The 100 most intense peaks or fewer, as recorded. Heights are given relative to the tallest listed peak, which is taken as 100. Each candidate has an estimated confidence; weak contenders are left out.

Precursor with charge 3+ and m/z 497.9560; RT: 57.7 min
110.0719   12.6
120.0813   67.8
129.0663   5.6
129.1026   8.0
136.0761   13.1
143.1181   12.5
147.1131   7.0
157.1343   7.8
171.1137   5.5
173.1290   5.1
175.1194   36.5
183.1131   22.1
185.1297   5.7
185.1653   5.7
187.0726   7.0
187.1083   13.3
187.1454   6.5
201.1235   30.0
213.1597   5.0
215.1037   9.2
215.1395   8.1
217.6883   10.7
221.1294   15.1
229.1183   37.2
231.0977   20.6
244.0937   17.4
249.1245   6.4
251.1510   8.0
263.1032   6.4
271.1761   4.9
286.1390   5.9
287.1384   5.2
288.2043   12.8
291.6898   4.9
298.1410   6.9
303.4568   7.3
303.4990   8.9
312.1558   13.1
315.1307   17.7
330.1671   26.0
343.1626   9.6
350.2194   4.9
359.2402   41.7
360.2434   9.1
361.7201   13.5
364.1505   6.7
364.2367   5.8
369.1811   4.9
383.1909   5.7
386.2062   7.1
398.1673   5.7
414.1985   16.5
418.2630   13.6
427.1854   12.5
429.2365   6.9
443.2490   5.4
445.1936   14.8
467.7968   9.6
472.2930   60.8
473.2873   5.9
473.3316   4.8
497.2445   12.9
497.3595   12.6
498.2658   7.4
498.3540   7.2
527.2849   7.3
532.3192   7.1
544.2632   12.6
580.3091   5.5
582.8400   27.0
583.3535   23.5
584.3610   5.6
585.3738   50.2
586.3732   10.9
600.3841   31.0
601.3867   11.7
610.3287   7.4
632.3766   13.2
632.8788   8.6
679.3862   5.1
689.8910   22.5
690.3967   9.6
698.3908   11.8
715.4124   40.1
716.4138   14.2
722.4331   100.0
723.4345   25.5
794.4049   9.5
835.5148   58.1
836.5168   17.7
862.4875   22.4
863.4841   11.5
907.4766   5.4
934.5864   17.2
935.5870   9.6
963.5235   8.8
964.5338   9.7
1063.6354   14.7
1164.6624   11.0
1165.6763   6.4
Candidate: IDVTEVIHLPSIR
Confidence in the match: 99%
Alternative assignments: none in contention
PTMs: none
Formula: C67H114N18O20
Precursor mass error: +0.3 ppm
Backbone bonds with an ion: 11 of 12
Protein match: Protein slender lobes (sle, Q8INM3)
Fragment ions:
y1 175.1194
y2 288.2043
y4 472.2930
y5 585.3738
y6 722.4331
y6++ 361.7201
y7 835.5148
y7++ 418.2630
y8 934.5864
y8++ 467.7968
y9 1063.6354
y9++ 532.3192
y10++ 582.8400
y11++ 632.3766
y12++ 689.8910
b2 229.1183
b4 429.2365
y2-NH3 271.1761
a2 201.1235
internal VI-CO 185.1653
internal DV-CO 187.1083
internal VI 213.1597
internal DV 215.1037
internal TE 231.0977
internal IH 251.1510
internal VTE-H2O 312.1558
internal VTE 330.1671
internal VIH 350.2194
internal IHL 364.2367
internal TEVI 443.2490
internal DVTE 445.1936
immonium H 110.0719
y5 13C 586.3732
y11++ 13C 632.8788
y12++ 13C 690.3967
y6 13C 723.4345
y7 13C 836.5168
y8 13C 935.5870
Probable second peptide in the scan: AGGEVLTFDQLALR (3+, m/z 497.27): b2 129.0663, b4 315.1307, y3 359.2402, b5 414.1985, b6 527.2849, y5 600.3841, y6 715.4124, y8 963.5235

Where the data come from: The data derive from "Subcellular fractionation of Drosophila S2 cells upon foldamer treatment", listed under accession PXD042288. The sample under study is from Drosophila melanogaster. Sample conditions: material: cultured cells; medium: Schneider's Drosophila medium; time: 48 h. Proteins were cut into peptides with trypsin. Spectra were acquired by HCD fragmentation; the instrument was Q Exactive HF.